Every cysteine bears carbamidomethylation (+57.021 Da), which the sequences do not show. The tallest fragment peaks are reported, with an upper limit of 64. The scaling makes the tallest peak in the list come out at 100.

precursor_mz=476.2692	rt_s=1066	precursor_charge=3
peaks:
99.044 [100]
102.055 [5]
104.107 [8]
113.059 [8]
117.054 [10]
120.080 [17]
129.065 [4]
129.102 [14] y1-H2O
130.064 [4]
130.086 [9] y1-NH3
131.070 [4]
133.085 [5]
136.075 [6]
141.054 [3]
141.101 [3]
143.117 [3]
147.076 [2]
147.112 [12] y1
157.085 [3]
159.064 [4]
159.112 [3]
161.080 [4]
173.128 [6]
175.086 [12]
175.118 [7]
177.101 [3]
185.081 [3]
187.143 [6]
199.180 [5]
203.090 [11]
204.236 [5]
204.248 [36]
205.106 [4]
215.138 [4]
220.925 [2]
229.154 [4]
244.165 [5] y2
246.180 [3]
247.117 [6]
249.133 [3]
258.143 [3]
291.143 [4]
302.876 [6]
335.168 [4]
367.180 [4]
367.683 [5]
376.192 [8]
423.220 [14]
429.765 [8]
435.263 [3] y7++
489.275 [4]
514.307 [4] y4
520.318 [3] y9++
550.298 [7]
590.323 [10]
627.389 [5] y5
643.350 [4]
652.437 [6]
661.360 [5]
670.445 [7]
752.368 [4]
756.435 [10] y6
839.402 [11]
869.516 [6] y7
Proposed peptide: NSSVGLIQ(+0.98)LNRPK, probability 0.90
Mods: deamidation on Q8
Formula: C61H107N19O20
Error: -5.7 ppm
Backbone bonds with an ion: 7 of 12
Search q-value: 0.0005
Measured neutral mass: 1425.786 Da

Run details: Biological source: Mus musculus. Sample details: genotype: wild type; treatment: anti-DBT antibody pull-down. Digestion was done with trypsin. Acquired on Q Exactive with HCD.